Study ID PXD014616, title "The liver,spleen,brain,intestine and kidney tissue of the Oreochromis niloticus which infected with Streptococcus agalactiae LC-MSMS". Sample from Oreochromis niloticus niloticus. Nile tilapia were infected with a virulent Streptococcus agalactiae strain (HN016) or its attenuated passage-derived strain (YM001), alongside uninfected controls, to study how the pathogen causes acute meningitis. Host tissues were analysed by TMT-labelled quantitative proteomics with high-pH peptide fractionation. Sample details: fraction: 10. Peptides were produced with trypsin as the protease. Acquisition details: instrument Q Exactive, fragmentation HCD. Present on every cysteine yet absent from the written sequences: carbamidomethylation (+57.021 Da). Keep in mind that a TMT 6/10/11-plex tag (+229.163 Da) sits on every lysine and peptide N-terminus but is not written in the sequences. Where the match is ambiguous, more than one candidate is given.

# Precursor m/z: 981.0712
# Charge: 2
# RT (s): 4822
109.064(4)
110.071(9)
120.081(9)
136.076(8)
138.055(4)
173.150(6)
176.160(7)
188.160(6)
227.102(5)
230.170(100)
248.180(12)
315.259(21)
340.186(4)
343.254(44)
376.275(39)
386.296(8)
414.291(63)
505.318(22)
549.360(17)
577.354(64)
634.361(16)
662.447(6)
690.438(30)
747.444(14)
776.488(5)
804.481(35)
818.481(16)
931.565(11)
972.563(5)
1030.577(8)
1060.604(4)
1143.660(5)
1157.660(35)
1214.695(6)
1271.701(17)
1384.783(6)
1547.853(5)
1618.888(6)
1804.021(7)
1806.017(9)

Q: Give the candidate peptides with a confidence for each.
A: LAYINPELALEEK (99%)

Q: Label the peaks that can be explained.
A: Y immonium (136.076) | internal-PE (227.102) | whole tag (230.170) | a1 (315.259) | internal-PEL (340.186) | b1 (343.254) | y1 (376.275) | a2 (386.296) | b2 (414.291) | y2 (505.318) | a3 (549.360) | b3 (577.354) | y3 (634.361) | a4 (662.447) | b4 (690.438) | y4 (747.444) | a5 (776.488) | b5 (804.481) | y5 (818.481) | y6 (931.565) | precursor-NH3++ (972.563) | b7 (1030.577) | y7 (1060.604) | b8 (1143.660) | y8 (1157.660) | b9 (1214.695) | y9 (1271.701) | y10 (1384.783) | y11 (1547.853) | y12 (1618.888)

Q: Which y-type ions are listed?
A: y1, y2, y3, y4, y5, y6, y7, y8, y9, y10, y11 and y12.

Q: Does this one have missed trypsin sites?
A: Missed sites: 0.